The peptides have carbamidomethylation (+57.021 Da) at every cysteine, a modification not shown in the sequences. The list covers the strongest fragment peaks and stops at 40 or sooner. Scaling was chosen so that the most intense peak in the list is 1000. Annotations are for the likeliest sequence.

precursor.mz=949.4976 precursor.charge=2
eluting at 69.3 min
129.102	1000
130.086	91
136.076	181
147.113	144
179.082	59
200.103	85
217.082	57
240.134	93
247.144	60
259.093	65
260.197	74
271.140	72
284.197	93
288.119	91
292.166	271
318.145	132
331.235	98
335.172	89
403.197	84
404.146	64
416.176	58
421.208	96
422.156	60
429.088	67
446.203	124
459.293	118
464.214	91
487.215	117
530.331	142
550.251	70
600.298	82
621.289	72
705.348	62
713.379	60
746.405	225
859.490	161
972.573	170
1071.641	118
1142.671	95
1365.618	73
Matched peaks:
129.102,y1-H2O
130.086,y1-NH3
136.076,Y immonium
147.113,y1
179.082,a1
200.103,internal AQ
217.082,internal SE
259.093,internal EE
260.197,y2
271.140,internal AQA
284.197,internal AVL
288.119,internal SEA
318.145,b2-NH3
331.235,y3
335.172,b2
404.146,internal EEY-H2O
416.176,internal SEAQ
422.156,internal EEY
446.203,b3-H2O
459.293,y4
464.214,b3
530.331,y5
550.251,internal KEEY
746.405,y7
859.490,y8
972.573,y9
1071.641,y10
1142.671,y11
Possible identities:
1. (+43.01)-YKEEYAVLISEAQAIK	high
Modifications: carbamylation on the N-terminus
Chemical formula: C86H136N20O28
Calculated mass: 1896.9833 Da
Cleavages seen: 12 of 15
Source protein: Cytoplasmic dynein 1 heavy chain 1 (DYNC1H1, Q14204)
Species: Homo sapiens
Neutral mass: 1896.981 Da
Residues the ladder does not order: Y1-K2, E4-Y5, S10-E11

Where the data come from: The sample was taken from Homo sapiens. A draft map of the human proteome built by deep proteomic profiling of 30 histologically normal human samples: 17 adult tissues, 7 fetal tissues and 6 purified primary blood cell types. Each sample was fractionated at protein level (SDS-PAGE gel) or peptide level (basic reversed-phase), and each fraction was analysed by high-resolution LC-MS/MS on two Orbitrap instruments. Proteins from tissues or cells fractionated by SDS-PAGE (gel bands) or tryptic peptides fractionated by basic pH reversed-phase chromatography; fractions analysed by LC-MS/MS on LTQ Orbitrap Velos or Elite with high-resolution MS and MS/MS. The enzyme used for digestion was trypsin. Fragmentation by HCD.